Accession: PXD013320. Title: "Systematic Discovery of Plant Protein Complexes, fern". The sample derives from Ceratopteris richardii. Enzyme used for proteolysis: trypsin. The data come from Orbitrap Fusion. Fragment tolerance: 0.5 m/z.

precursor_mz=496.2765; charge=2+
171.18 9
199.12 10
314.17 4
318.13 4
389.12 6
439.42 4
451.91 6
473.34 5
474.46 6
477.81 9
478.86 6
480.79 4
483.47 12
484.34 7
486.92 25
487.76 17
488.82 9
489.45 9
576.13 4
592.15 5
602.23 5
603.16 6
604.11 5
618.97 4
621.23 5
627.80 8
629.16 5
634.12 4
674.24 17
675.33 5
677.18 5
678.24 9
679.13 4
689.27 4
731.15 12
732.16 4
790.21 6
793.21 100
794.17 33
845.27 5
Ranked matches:
* VVDGFDVLK	0.99
Modified residues: none; Chemical formula: C46H74N10O14; Calculated mass: 990.5386 Da; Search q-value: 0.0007
Annotation: y5+ at 621.23 | y6+ at 678.24 | y7+ at 793.21 | b2+ at 199.12 | b3+ at 314.17 | b8+ at 845.27 | y5-H2O+ at 603.16 | a2+ at 171.18 | precursor-H2O++ at 486.92 | y6+ isotope at 679.13 | y7+ isotope at 794.17